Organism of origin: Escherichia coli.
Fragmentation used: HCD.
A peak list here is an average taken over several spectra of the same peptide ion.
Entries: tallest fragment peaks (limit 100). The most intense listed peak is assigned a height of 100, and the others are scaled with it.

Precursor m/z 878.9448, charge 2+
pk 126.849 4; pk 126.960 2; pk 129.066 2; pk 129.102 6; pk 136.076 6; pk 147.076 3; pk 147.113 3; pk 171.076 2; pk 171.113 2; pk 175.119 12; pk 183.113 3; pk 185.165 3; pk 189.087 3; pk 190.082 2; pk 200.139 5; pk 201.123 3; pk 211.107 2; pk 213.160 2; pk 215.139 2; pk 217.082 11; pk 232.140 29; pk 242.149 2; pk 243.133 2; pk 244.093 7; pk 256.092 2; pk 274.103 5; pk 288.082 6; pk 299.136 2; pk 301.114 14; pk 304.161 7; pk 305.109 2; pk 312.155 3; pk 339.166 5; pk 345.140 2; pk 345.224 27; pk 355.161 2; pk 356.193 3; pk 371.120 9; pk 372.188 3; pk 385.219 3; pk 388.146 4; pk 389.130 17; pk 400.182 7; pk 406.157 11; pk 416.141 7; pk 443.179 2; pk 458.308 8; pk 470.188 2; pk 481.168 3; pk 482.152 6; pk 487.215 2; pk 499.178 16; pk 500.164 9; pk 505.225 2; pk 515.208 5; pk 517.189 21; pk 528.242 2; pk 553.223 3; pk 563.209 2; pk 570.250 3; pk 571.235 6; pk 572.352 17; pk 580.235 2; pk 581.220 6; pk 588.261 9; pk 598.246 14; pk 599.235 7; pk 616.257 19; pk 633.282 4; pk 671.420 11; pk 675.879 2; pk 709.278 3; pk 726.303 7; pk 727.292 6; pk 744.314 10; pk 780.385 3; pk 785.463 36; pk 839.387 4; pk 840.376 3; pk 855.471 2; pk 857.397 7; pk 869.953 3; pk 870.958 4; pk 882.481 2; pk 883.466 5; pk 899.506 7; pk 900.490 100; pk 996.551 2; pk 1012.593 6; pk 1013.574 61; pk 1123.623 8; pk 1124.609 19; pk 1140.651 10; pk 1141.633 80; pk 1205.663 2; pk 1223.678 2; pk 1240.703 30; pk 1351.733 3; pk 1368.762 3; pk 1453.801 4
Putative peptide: TDGDQVQIN(+0.98)NVNILGR
Chance of being right: 95%
Other candidates: none found
Modifications: deamidation on N9 | Molecular formula: C72H121N23O28 | Calculated mass: 1755.8751 Da | Backbone bonds with an ion: 14 of 15 | Protein match: Putative acyl-CoA thioester hydrolase YbhC (ybhC, P46130) | Species: Escherichia coli | Order not fixed by the main ion series: T1-D2
Peaks accounted for: 171.113 internal-LG; 175.119 y(1); 189.087 a(2); 217.082 b(2); 232.140 y(2); 242.149 internal-QI; 244.093 internal-DQ; 256.092 b(3)-H2O; 274.103 b(3); 288.082 internal-DGD; 301.114 internal-GDQ; 345.224 y(3); 356.193 internal-QVQ; 371.120 b(4)-H2O; 389.130 b(4); 400.182 internal-GDQV; 416.141 internal-DGDQ; 458.308 y(4); 499.178 b(5)-H2O; 500.164 b(5)-NH3; 517.189 b(5); 572.352 y(5); 588.261 a(6); 598.246 b(6)-H2O; 599.235 b(6)-NH3; 616.257 b(6); 671.420 y(6); 726.303 b(7)-H2O; 727.292 b(7)-NH3; 744.314 b(7); 785.463 y(7); 839.387 b(8)-H2O; 840.376 b(8)-NH3; 857.397 b(8); 883.466 y(8)-NH3; 900.490 y(8); 996.551 y(9)-NH3; 1013.574 y(9); 1124.609 y(10)-NH3; 1141.633 y(10); 1223.678 y(11)-NH3; 1240.703 y(11); 1351.733 y(12)-NH3; 1368.762 y(12)